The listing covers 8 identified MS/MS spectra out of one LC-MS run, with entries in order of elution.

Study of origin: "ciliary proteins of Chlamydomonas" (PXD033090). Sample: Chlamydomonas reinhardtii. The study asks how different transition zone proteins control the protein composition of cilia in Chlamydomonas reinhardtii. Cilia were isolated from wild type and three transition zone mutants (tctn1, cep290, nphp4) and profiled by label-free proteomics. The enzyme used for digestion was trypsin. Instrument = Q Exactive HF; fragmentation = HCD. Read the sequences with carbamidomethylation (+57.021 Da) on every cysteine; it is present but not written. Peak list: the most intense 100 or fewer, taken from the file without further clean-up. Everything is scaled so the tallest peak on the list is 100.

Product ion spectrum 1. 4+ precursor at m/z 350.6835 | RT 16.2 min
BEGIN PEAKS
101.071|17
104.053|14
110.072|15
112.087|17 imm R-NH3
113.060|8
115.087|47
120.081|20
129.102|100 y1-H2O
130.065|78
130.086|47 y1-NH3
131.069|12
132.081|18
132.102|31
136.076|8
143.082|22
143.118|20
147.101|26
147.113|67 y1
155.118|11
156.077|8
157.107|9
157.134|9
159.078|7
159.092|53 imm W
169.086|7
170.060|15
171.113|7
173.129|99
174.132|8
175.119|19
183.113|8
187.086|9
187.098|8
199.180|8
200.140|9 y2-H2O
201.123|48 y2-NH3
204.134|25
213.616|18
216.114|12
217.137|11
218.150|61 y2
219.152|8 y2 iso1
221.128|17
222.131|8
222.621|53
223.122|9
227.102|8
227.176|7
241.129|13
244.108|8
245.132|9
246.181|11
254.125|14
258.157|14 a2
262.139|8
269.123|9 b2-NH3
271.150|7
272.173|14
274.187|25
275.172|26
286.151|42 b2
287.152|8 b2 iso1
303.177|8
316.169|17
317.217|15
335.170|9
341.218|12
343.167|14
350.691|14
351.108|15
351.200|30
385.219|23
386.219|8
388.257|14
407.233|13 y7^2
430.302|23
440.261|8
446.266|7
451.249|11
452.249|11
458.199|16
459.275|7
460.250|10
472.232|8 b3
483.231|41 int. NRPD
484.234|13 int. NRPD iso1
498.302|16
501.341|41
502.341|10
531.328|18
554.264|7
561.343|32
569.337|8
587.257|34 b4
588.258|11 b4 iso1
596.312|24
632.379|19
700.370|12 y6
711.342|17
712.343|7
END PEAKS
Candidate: REWDINRPDAK
Confidence: 0.99

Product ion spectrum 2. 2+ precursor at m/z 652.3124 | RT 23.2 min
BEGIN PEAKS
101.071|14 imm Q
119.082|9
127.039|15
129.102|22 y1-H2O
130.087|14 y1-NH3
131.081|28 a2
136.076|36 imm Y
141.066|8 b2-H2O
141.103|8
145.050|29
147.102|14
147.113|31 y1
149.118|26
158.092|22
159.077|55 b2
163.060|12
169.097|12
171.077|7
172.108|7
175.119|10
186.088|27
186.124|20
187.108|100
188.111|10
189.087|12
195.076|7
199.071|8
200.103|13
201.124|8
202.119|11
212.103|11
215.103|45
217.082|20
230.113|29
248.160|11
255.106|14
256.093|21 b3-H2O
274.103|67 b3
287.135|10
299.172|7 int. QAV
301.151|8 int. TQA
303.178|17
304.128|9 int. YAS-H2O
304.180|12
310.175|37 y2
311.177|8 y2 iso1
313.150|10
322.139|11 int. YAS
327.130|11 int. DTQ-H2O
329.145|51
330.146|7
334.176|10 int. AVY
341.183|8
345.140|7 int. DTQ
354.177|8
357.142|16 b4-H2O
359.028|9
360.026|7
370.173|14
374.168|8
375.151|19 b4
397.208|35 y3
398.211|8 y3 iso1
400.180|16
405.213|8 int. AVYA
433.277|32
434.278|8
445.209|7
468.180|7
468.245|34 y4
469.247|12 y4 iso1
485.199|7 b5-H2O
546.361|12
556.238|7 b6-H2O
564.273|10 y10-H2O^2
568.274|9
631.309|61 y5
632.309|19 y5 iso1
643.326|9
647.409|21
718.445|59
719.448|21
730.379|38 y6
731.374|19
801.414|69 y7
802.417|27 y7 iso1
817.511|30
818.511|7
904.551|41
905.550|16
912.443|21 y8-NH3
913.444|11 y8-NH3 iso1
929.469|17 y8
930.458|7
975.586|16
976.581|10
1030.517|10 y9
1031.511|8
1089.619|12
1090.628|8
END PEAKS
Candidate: TGDTQAVYASYK
Confidence: 0.99

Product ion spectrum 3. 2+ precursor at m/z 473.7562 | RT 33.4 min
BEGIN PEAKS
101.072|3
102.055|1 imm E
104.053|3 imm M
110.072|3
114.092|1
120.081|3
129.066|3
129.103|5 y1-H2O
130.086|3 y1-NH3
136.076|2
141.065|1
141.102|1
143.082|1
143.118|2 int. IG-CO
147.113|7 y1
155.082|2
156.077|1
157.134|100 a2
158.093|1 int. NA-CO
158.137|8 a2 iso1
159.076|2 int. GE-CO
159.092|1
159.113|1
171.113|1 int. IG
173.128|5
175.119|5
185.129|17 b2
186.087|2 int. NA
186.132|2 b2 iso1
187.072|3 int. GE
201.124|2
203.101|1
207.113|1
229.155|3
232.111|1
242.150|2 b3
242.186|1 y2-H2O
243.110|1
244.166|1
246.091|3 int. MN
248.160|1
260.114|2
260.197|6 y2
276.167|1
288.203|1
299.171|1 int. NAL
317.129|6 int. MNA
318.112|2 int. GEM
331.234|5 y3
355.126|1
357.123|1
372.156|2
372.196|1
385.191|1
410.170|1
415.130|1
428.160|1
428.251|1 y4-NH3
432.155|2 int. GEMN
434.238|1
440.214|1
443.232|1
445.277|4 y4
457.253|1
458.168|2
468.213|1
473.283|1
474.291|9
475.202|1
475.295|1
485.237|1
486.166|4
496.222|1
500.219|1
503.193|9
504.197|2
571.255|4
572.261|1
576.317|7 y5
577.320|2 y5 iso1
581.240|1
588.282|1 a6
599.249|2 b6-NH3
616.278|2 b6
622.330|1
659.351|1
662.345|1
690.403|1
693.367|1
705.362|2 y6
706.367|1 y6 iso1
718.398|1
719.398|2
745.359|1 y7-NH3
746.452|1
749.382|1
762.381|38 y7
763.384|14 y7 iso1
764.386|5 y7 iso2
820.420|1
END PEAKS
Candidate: AIGEMNALK
Confidence: 0.99

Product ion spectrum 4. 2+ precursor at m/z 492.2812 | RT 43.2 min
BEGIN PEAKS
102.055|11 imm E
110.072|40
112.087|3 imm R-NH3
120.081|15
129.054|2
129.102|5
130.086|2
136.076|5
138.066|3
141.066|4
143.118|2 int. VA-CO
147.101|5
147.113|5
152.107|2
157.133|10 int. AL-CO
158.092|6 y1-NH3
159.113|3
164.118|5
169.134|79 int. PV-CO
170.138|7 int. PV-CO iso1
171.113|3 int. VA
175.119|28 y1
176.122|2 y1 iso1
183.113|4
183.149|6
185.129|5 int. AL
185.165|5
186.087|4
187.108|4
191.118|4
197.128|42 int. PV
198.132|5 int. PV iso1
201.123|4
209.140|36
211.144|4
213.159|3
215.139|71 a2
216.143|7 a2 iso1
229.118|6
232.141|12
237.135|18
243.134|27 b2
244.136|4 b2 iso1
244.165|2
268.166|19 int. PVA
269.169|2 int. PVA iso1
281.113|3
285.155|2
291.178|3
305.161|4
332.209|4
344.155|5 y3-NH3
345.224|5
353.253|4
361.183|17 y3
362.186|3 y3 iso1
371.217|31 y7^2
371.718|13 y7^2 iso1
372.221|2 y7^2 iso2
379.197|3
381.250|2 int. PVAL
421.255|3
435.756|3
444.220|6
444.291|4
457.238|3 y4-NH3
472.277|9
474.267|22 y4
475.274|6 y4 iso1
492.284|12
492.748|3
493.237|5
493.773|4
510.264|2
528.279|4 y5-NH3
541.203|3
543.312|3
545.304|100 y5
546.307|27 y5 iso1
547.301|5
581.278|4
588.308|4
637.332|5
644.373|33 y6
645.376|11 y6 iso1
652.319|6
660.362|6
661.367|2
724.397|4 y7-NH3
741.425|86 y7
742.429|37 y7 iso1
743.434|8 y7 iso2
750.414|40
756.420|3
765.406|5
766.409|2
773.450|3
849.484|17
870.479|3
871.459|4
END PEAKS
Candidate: LEPVALGER
Confidence: 0.99

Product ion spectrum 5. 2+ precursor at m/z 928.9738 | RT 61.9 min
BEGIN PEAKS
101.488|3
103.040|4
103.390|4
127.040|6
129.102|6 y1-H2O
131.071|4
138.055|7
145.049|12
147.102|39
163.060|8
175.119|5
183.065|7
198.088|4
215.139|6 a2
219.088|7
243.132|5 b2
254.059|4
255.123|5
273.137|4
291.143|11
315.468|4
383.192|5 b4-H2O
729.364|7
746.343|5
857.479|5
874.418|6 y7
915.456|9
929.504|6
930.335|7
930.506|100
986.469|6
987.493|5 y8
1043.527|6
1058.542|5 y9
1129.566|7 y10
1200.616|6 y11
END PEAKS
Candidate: ELASQQAAALNDEQLQK
Confidence: 0.90

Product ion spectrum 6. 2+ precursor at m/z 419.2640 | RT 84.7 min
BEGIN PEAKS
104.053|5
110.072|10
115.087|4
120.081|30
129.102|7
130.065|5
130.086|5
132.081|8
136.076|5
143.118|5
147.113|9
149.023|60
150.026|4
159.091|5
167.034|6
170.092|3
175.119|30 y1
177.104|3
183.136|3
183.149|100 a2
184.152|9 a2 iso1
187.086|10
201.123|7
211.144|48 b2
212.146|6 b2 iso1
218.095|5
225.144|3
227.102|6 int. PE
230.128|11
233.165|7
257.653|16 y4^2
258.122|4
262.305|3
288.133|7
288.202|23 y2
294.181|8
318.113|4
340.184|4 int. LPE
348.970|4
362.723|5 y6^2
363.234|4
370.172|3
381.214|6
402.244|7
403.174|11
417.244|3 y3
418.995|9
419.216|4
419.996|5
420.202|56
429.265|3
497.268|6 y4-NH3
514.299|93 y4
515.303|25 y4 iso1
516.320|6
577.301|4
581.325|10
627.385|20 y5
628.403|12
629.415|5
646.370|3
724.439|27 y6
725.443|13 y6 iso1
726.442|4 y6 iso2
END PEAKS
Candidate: IPLPELR
Confidence: 0.99

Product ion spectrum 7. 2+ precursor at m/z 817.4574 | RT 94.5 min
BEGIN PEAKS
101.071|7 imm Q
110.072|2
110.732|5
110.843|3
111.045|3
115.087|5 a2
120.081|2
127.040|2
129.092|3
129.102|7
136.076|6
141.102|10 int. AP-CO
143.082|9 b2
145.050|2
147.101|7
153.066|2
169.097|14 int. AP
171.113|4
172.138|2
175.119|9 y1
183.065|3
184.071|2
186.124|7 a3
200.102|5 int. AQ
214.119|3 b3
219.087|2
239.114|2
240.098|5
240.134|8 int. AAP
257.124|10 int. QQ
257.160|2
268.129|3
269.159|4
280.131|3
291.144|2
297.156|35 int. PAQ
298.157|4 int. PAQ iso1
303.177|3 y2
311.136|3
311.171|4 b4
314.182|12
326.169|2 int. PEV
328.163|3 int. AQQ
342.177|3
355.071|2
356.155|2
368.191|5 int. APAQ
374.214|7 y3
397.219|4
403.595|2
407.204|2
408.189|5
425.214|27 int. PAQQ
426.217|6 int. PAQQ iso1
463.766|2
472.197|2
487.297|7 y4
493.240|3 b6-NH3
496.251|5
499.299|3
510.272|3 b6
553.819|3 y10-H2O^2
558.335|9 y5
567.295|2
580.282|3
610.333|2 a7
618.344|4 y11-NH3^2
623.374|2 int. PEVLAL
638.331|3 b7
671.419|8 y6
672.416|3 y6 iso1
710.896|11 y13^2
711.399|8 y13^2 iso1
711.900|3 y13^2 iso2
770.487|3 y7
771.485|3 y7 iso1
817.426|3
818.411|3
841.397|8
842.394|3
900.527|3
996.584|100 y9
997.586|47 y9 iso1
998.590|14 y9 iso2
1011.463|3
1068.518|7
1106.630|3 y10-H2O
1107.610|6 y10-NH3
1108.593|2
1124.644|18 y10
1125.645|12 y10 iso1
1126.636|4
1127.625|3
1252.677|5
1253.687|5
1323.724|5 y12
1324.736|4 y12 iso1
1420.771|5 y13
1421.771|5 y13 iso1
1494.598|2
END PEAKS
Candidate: AAAPAQQPEVLALAQR
Confidence: 0.99

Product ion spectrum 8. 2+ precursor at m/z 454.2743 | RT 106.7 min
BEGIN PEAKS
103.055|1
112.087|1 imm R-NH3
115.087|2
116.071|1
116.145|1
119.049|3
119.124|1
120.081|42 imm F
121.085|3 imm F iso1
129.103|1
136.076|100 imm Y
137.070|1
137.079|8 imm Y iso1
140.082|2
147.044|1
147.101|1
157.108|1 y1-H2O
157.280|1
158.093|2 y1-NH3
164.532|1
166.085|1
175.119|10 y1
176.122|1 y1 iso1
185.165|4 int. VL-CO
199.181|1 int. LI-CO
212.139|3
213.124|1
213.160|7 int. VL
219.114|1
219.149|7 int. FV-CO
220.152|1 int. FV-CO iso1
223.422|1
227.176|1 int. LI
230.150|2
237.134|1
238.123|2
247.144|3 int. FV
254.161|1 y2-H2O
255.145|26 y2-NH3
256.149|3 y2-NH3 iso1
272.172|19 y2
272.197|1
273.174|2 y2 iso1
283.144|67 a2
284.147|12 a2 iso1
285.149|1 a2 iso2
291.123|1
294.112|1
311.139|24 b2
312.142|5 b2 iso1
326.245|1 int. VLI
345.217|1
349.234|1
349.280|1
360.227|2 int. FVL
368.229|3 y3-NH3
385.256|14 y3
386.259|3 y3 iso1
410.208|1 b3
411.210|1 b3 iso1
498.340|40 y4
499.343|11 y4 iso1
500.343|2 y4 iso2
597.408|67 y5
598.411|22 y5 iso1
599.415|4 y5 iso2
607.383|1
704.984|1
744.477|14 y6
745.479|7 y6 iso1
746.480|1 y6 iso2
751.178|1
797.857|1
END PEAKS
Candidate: YFVLIPR
Confidence: 0.99